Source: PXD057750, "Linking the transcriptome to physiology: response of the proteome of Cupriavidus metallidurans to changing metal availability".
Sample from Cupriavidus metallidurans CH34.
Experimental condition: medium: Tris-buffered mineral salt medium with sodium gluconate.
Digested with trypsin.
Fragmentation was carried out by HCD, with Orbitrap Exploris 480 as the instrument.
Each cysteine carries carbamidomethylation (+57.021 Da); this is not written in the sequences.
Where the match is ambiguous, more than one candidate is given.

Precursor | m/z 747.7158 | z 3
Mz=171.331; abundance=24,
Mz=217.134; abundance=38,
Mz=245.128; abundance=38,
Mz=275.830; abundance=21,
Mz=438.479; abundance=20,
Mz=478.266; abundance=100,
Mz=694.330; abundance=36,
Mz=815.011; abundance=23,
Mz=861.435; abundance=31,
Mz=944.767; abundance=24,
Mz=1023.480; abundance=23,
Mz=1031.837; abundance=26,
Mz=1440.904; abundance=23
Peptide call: DKDEFLIPFIDTLTDPSFK
Probability correct: 60%
Close rivals: none close
What each peak is: 217.13 is int(PF-CO) | 245.13 is int(PF) | 478.27 is y4 | 694.33 is y6 | 861.44 is b7 | 1023.48 is y9